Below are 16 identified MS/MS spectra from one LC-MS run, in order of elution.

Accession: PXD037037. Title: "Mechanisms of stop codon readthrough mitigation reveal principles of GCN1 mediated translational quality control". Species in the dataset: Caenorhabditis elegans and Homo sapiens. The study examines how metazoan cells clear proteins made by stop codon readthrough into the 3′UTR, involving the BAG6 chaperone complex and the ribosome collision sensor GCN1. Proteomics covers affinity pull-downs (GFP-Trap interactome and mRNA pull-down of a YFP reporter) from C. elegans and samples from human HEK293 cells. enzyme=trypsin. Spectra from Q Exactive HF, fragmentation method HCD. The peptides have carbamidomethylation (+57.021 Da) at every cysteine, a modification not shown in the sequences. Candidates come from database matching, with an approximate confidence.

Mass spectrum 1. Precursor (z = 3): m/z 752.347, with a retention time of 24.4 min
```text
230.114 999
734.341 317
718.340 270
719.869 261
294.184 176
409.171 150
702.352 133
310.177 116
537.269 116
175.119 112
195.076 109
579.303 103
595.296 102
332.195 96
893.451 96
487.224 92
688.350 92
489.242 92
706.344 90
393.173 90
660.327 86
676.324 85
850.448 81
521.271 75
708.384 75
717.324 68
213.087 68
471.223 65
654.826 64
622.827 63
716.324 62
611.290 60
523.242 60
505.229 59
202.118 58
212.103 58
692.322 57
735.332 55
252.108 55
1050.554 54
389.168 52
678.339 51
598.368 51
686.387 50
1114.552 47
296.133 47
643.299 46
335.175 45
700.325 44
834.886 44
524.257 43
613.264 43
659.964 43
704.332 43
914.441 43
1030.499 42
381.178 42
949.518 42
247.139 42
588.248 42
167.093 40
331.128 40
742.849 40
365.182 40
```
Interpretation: LRDEELHHHDTGVEHDGMK (prob. 0.90)
Matched intensity: 8%
Protein's organism: Caenorhabditis elegans
Order taken from the database: L1-E5, L6-H7, H9-D10, G12-E14, H15-D16, G17-K19
Annotation: 335.175: y3+, 487.224: y9++, 613.264: y11++, 643.299: b5+, 692.322: b11++, 834.886: b14++, 893.451: b7+, 1030.499: b8+

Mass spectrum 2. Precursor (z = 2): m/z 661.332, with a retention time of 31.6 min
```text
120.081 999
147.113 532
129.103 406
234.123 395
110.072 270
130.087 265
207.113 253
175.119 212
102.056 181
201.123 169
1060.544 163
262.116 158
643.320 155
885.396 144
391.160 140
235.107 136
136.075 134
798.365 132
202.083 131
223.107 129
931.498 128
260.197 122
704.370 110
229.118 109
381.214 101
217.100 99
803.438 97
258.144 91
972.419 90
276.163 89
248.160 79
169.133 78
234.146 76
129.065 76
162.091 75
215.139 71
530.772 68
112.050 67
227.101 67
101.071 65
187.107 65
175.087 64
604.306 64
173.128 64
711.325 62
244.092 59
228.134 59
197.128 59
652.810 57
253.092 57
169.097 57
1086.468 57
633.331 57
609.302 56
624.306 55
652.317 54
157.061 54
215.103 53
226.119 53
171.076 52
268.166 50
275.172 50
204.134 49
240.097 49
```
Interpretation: NFEQVARDNTK (prob. 0.99)
Matched intensity: 50%
Protein's organism: Caenorhabditis elegans
Order taken from the database: R7-N9
Annotation: 101.071: Imm-Q, 102.056: Imm-E, 120.081: Imm-F, 129.103: y1-H2O+, 130.087: y1-NH3+, 147.113: y1+, 228.134: internal QV, 234.123: a2+, 248.160: y2+, 262.116: b2+, 391.160: b3+, 530.772: y9++, 604.306: y10++, 633.331: y5+, 652.317: prec-H2O++, 652.810: prec-NH3++, 704.370: y6+, 803.438: y7+, 931.498: y8+, 1060.544: y9+
Probable co-eluting peptide: FSNSSSSNEFSK, charge 2, m/z 660.79; its peaks: 234.146: y2+, 235.107: b2+, 381.214: y3+, 711.325: y6+, 798.365: y7+, 885.396: y8+, 972.419: y9+, 1086.468: y10+

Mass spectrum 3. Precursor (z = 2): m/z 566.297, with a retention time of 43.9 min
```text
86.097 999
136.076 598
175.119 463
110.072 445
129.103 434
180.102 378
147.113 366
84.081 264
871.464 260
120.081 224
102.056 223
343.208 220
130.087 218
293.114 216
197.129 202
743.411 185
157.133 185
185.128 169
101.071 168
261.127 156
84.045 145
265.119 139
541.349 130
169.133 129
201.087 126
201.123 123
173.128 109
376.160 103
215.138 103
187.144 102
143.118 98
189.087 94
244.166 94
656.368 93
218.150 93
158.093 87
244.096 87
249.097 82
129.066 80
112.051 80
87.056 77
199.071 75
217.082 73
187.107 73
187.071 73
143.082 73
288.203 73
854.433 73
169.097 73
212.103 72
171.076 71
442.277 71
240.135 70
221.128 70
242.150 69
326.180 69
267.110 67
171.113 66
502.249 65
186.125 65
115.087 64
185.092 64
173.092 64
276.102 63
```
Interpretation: IM[Oxidation]QSDVVPAR (prob. 0.99)
Matched intensity: 33%
Protein's organism: Caenorhabditis elegans
Order taken from the database: I1-M2, P8-A9
Annotation: 84.045: Imm-Q-NH3, 86.097: Imm-L/I, 101.071: Imm-Q, 158.093: y1-NH3+, 175.119: y1+, 197.129: b2-CH4SO+, 261.127: b2+, 326.180: y3-NH3+, 343.208: y3+, 442.277: y4+, 541.349: y5+, 656.368: y6+, 743.411: y7+, 854.433: y8-NH3+, 871.464: y8+

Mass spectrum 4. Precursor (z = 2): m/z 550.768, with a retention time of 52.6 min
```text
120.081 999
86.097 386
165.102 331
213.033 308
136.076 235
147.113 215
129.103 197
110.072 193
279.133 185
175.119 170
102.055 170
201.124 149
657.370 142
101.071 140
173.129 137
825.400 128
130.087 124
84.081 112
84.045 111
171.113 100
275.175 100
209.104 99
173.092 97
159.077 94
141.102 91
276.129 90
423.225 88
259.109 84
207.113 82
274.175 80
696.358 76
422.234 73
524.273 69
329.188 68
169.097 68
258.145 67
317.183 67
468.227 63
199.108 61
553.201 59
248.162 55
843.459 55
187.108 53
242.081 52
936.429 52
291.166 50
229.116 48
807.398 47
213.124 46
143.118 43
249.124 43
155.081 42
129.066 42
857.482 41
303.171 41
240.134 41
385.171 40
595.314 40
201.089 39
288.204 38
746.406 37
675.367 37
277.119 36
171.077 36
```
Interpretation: FQETATFEK (prob. 0.99)
Matched intensity: 39%
Protein's organism: Caenorhabditis elegans
Order taken from the database: F1-Q2, F7-E8
Annotation: 84.045: Imm-E-H2O, 84.081: Imm-K-NH3, 101.071: Imm-Q, 102.055: Imm-E, 120.081: Imm-F, 129.103: y1-H2O+, 130.087: y1-NH3+, 147.113: y1+, 258.145: y2-H2O+, 259.109: b2-NH3+, 423.225: y3+, 468.227: y8-H2O++, 524.273: y4+, 595.314: y5+, 696.358: y6+, 807.398: y7-H2O+, 825.400: y7+, 936.429: y8-NH3+

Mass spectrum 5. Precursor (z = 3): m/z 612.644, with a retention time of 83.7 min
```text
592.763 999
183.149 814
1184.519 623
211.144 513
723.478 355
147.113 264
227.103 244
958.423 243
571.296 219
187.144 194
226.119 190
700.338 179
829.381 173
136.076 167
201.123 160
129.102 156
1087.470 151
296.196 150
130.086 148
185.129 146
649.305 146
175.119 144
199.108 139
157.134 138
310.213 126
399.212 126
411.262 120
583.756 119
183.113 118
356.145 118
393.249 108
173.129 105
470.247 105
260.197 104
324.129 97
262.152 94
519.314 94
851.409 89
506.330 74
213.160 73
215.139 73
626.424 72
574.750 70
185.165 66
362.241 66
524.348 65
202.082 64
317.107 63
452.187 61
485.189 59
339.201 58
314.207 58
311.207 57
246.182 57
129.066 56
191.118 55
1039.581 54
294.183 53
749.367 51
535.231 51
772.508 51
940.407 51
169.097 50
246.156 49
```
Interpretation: GAPIVTLPEEEETAHSR (prob. 0.99)
Matched intensity: 47%
Protein's organism: Caenorhabditis elegans
Order taken from the database: G1-A2, V5-T6
Annotation: 129.066: b2+, 175.119: y1+, 226.119: b3+, 262.152: y2+, 296.196: internal IVT-H2O, 310.213: internal PIV, 311.207: a4+, 314.207: internal IVT, 339.201: b4+, 356.145: internal PEE, 399.212: y3+, 411.262: internal PIVT, 470.247: y4+, 485.189: internal PEEE, 524.348: internal PIVTL, 535.231: y9-H2O++, 571.296: y5+, 583.756: y10-H2O++, 592.763: y10++, 649.305: y11++, 700.338: y6+, 749.367: y13++, 829.381: y7+, 940.407: y8-H2O+, 958.423: y8+, 1087.470: y9+, 1184.519: y10+

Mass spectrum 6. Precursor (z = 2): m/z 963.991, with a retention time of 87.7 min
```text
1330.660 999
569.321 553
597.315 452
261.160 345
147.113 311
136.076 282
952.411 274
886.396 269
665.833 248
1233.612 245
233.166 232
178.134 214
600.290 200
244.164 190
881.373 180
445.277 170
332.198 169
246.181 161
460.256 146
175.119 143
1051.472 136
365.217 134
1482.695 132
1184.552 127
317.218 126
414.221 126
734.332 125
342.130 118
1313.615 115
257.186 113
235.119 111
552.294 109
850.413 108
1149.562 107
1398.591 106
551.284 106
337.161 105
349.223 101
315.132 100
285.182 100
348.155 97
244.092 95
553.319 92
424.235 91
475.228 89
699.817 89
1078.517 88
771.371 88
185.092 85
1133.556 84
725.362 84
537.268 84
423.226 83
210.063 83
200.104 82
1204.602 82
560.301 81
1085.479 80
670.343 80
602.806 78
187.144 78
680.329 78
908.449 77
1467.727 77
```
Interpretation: LFAQHPPEVNAYDQAVK (prob. 0.99)
Matched intensity: 56%
Protein's organism: Caenorhabditis elegans
Order taken from the database: L1-F2, P7-V9, N10-A11
Annotation: 136.076: Imm-Y, 147.113: y1+, 200.104: internal AQ, 233.166: a2+, 235.119: internal HP, 244.092: internal DQ, 246.181: y2+, 261.160: b2+, 315.132: internal DQA, 317.218: y3+, 332.198: b3+, 337.161: internal AQH, 423.226: internal PPEV, 445.277: y4+, 460.256: b4+, 537.268: internal PPEVN, 560.301: y5+, 569.321: a5+, 597.315: b5+, 602.806: b11++, 665.833: y12++, 725.362: y13-H2O++, 908.449: y8+, 1204.602: b11+, 1233.612: y11+, 1330.660: y12+, 1467.727: y13+, 1482.695: b13+

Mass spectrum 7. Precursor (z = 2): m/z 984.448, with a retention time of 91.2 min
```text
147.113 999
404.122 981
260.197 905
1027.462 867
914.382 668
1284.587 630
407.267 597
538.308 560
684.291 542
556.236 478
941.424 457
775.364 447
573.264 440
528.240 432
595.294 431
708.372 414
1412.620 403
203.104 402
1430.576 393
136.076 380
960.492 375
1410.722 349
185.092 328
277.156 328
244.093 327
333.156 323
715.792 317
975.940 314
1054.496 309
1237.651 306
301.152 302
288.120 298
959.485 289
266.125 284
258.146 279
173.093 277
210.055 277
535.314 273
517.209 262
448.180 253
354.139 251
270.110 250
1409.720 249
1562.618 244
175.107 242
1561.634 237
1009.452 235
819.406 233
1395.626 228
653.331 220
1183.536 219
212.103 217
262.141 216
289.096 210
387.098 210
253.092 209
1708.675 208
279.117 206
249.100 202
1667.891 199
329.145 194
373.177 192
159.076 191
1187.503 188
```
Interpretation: TTTDHQTEICQDMFLK (prob. 0.99)
Matched intensity: 62%
Protein's organism: Caenorhabditis elegans
Order taken from the database: T3-D4
Annotation: 147.113: y1+, 175.107: a2+, 185.092: b2-H2O+, 203.104: b2+, 244.093: internal QD, 253.092: internal DH, 260.197: y2+, 266.125: internal HQ, 279.117: internal MF, 289.096: internal CQ, 354.139: internal TDH, 404.122: internal CQD, 407.267: y3+, 517.209: internal ICQD, 528.240: a5+, 538.308: y4+, 556.236: b5+, 653.331: y5+, 684.291: b6+, 715.792: b12++, 775.364: y12++, 914.382: b8+, 941.424: y7+, 975.940: prec-NH3++, 1009.452: b9-H2O+, 1027.462: b9+, 1054.496: y8+, 1183.536: y9+, 1187.503: b10+, 1284.587: y10+, 1395.626: y11-NH3+, 1430.576: b12+, 1561.634: b13+, 1708.675: b14+

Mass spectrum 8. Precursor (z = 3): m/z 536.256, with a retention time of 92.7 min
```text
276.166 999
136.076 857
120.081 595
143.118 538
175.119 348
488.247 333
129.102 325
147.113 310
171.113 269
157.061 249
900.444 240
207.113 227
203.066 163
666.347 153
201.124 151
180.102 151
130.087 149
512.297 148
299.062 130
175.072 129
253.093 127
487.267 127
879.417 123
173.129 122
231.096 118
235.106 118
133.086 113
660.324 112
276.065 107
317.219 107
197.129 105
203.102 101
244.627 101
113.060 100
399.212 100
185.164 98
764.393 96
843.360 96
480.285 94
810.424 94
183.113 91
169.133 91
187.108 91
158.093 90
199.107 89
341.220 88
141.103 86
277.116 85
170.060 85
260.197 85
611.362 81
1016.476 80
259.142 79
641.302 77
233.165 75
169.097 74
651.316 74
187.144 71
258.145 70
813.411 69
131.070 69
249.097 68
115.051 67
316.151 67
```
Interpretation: SDLFQHDLYPDTR (prob. 0.99)
Matched intensity: 41%
Protein's organism: Caenorhabditis elegans
Order taken from the database: S1-D2, F4-Q5, P10-D11
Annotation: 120.081: Imm-F, 136.076: Imm-Y, 158.093: y1-NH3+, 175.072: a2+, 175.119: y1+, 203.066: b2+, 244.627: y4++, 253.093: internal HD, 259.142: y2-NH3+, 276.166: y2+, 316.151: b3+, 488.247: y4+, 651.316: y5+, 764.393: y6+, 843.360: b7+, 879.417: y7+, 1016.476: y8+

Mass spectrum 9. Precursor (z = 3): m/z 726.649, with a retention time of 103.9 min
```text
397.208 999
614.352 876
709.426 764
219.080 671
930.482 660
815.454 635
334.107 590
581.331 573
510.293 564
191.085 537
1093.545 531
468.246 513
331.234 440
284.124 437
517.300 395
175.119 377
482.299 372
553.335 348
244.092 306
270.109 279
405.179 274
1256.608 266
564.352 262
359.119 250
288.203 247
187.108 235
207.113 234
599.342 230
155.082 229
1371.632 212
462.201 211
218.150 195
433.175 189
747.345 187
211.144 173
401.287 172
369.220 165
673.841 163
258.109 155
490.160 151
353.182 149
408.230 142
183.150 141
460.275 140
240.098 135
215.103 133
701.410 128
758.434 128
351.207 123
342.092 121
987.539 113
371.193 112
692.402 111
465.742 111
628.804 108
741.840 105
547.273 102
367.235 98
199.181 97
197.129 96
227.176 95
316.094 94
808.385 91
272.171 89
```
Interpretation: M[Oxidation]ADVMDQDYYDGGHYIIR (prob. 0.99)
Matched intensity: 42%
Protein's organism: Caenorhabditis elegans
Order taken from the database: M1-A2, M5-Q7
Annotation: 155.082: b2-CH4SO+, 175.119: y1+, 191.085: a2+, 219.080: b2+, 270.109: b3-CH4SO+, 288.203: y2+, 316.094: b3-H2O+, 334.107: b3+, 351.207: y5++, 359.119: internal DQD, 401.287: y3+, 405.179: a4+, 408.230: y7++, 433.175: b4+, 465.742: y8++, 490.160: internal MDQD, 547.273: y9++, 564.352: y4+, 628.804: y10++, 701.410: y5+, 741.840: y12-NH3++, 758.434: y6+, 815.454: y7+, 930.482: y8+, 1093.545: y9+, 1256.608: y10+, 1371.632: y11+

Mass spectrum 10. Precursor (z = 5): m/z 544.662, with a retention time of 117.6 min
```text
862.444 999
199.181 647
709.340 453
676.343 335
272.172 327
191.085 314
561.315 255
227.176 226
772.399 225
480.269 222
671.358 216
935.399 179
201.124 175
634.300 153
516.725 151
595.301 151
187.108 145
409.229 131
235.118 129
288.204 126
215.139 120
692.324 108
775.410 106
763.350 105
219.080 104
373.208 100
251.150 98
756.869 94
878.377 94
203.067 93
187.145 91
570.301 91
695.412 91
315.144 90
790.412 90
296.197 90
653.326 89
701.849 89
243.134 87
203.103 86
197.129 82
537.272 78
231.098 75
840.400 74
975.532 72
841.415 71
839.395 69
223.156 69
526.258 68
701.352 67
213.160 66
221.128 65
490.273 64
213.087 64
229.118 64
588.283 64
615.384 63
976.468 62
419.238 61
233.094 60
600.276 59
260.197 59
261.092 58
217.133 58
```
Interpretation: SMEPHIEQIM[Oxidation]AHITNYVNDAHPR (prob. 0.85)
Matched intensity: 21%
Protein's organism: Caenorhabditis elegans
Order taken from the database: S1-M2, E3-V17, P22-R23
Annotation: 191.085: a2+, 219.080: b2+, 272.172: y2+, 409.229: y3+, 480.269: y4+, 595.301: y5+, 709.340: y6+, 935.399: b8-NH3+

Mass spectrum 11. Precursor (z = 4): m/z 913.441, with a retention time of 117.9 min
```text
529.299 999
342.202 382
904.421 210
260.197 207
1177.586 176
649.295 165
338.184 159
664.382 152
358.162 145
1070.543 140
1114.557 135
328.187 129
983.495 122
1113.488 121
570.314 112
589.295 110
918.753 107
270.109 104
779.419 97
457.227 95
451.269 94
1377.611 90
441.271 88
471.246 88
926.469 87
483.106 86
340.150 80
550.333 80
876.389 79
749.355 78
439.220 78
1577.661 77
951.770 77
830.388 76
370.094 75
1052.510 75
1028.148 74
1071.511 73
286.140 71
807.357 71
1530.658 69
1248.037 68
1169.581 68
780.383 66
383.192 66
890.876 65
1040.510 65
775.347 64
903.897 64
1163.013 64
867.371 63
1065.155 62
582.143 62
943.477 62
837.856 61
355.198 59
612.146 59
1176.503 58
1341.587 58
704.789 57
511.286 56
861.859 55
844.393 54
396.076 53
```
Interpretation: VLEVEVEVGADNGHQQIFHGEGEPHIEGDPGDLK (prob. 0.90)
Matched intensity: 52%
Protein's organism: Caenorhabditis elegans
Order taken from the database: V1-E3, V6-E7, G9-E23, P24-H25, E27-D29, P30-D32, L33-K34
Annotation: 260.197: y2+, 270.109: internal GDP, 286.140: internal EVG, 328.187: internal VEV, 340.150: internal EVE-H2O, 342.202: b3+, 358.162: internal EVE, 383.192: internal PGDL, 441.271: b4+, 457.227: internal EVEV, 471.246: internal LEVE, 511.286: y5-H2O+, 529.299: y5+, 570.314: b5+, 589.295: y11++, 649.295: internal PHIEGD, 830.388: y8+, 844.393: b16-NH3++, 918.753: y26+++, 943.477: y9+, 951.770: y27+++, 1071.511: b20-NH3++, 1177.586: y11+, 1377.611: y26++

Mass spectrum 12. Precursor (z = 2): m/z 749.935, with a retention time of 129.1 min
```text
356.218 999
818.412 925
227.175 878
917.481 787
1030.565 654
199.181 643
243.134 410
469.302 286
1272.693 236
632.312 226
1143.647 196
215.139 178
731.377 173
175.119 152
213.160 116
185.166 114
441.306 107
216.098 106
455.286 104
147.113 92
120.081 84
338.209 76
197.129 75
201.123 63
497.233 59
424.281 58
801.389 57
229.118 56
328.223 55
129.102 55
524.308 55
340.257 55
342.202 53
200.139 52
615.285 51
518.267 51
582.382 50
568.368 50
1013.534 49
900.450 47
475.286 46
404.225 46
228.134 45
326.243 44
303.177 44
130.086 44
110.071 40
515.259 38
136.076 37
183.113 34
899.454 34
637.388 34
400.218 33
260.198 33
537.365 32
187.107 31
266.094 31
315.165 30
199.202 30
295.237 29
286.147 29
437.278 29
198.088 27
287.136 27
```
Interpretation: ILEILVSVNNTQR (prob. 0.99)
Matched intensity: 85%
Protein's organism: Caenorhabditis elegans
Order taken from the database: none
Annotation: 175.119: y1+, 185.166: internal LV-CO, 187.107: internal VS, 198.088: internal NT-H2O, 199.181: a2+, 213.160: internal LV, 215.139: internal LE-CO, 216.098: internal NT, 227.175: b2+, 243.134: internal LE, 286.147: y2-NH3+, 303.177: y2+, 326.243: internal ILV, 328.223: a3+, 338.209: b3-H2O+, 356.218: b3+, 400.218: internal VSVN, 404.225: y3+, 441.306: a4+, 455.286: internal EILV, 469.302: b4+, 518.267: y4+, 582.382: b5+, 615.285: y5-NH3+, 632.312: y5+, 731.377: y6+, 801.389: y7-NH3+, 818.412: y7+, 900.450: y8-NH3+, 917.481: y8+, 1013.534: y9-NH3+, 1030.565: y9+, 1143.647: y10+, 1272.693: y11+

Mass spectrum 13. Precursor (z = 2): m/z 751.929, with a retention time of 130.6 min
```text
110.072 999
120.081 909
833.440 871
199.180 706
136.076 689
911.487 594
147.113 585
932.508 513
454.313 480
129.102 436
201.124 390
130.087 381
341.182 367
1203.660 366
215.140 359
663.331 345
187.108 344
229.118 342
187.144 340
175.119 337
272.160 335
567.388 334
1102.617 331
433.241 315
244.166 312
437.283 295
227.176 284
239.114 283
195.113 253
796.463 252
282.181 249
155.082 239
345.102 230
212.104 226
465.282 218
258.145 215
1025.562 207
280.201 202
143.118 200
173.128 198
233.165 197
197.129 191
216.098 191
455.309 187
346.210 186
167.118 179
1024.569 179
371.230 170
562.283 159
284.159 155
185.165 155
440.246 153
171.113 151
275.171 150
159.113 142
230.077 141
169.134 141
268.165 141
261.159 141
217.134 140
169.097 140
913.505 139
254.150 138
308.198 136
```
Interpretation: VSITGLVGITESAQK (prob. 0.99)
Matched intensity: 34%
Protein's organism: Caenorhabditis elegans
Order taken from the database: V1-S2, G5-L6, G8-I9
Annotation: 129.102: y1-H2O+, 130.087: y1-NH3+, 147.113: y1+, 159.113: a2+, 169.097: b2-H2O+, 187.108: b2+, 254.150: internal ITG-H2O, 258.145: y2-NH3+, 272.160: internal ITG, 275.171: y2+, 282.181: b3-H2O+, 346.210: y3+, 371.230: internal TGLV, 433.241: y4+, 440.246: b5-H2O+, 562.283: y5+, 663.331: y6+, 833.440: y8+, 932.508: y9+, 1102.617: y11+, 1203.660: y12+

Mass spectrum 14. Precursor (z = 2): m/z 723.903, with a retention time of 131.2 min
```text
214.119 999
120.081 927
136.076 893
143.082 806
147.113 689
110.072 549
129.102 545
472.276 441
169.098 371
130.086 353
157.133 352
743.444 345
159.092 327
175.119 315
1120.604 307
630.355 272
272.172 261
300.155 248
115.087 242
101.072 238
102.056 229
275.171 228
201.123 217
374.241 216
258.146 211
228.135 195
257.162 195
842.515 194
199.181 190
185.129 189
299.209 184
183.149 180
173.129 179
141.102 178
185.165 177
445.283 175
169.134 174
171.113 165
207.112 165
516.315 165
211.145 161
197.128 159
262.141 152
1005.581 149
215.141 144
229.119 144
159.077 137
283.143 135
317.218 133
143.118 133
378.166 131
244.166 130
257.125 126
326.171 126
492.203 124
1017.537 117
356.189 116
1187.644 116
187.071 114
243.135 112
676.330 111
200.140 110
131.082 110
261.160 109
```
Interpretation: AAAIDYVLNAAVQK (prob. 0.99)
Matched intensity: 47%
Protein's organism: Caenorhabditis elegans
Order taken from the database: none
Annotation: 101.072: Imm-Q, 115.087: a2+, 129.102: y1-H2O+, 130.086: y1-NH3+, 136.076: Imm-Y, 143.082: b2+, 147.113: y1+, 214.119: b3+, 257.125: internal NAA, 257.162: y2-H2O+, 258.146: y2-NH3+, 275.171: y2+, 300.155: internal AID, 374.241: y3+, 378.166: internal DYV, 445.283: y4+, 516.315: y5+, 630.355: y6+, 743.444: y7+, 842.515: y8+, 1005.581: y9+, 1120.604: y10+

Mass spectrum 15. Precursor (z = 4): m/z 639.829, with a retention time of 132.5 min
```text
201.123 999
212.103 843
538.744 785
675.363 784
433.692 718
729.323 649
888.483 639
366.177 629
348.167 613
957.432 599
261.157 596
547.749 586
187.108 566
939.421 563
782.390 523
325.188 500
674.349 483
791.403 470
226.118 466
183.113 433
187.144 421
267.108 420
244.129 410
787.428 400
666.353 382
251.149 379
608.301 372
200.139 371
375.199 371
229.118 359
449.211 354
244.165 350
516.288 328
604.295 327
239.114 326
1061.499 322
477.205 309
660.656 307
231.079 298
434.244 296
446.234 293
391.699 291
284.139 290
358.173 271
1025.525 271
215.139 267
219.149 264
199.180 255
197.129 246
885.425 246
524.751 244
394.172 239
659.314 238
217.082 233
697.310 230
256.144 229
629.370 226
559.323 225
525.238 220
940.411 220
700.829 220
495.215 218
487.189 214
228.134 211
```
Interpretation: EVHELSFDHLPNLHTLDLANNK (prob. 0.99)
Matched intensity: 63%
Protein's organism: Caenorhabditis elegans
Order taken from the database: E1-V2, F7-D8, P11-L13, N21-K22
Annotation: 187.144: internal TL-CO, 197.129: internal TL-H2O, 200.139: internal NL-CO, 201.123: a2+, 212.103: internal PN, 215.139: internal TL, 228.134: internal NL, 229.118: b2+, 239.114: internal HT, 244.129: y2-NH3+, 251.149: internal HL, 261.157: y2+, 267.108: internal HE, 325.188: internal LPN, 348.167: b6++, 358.173: y3-NH3+, 366.177: b3+, 375.199: y3+, 446.234: y4+, 477.205: b4-H2O+, 495.215: b4+, 538.744: b9-H2O++, 547.749: b9++, 559.323: y5+, 604.295: b10++, 608.301: b5+, 666.353: y12-H2O++, 674.349: y6+, 675.363: y12++, 700.829: b12-H2O++, 787.428: y7+, 885.425: b15++, 888.483: y8+, 939.421: b8-H2O+, 957.432: b8+, 1025.525: y9+

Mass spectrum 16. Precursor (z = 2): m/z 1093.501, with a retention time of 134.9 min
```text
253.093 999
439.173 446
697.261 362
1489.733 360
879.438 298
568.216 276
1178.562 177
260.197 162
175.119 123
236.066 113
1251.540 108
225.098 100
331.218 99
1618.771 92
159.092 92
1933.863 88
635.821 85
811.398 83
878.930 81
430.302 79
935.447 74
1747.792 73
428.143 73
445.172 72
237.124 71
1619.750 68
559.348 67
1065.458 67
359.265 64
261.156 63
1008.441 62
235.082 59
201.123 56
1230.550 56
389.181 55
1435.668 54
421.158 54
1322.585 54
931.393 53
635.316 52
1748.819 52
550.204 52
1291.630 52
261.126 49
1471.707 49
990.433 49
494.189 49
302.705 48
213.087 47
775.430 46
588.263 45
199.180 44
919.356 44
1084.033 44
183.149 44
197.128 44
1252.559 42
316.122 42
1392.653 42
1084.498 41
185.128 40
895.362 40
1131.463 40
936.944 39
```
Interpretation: DHWEEPTLGWCTDEAVLK (prob. 0.99)
Matched intensity: 65%
Protein's organism: Caenorhabditis elegans
Order taken from the database: D1-H2, P6-T7, T12-D13, L17-K18
Annotation: 159.092: Imm-W, 225.098: a2+, 235.082: b2-H2O+, 253.093: b2+, 260.197: y2+, 359.265: y3+, 421.158: b3-H2O+, 430.302: y4+, 439.173: b3+, 445.172: internal WEE, 550.204: b4-H2O+, 559.348: y5+, 568.216: b4+, 697.261: b5+, 775.430: y7+, 895.362: b7+, 935.447: y8+, 990.433: b8-H2O+, 1008.441: b8+, 1065.458: b9+, 1084.498: prec-H2O++, 1178.562: y10+, 1251.540: b10+, 1291.630: y11+, 1471.707: y13-H2O+, 1489.733: y13+, 1618.771: y14+, 1747.792: y15+, 1933.863: y16+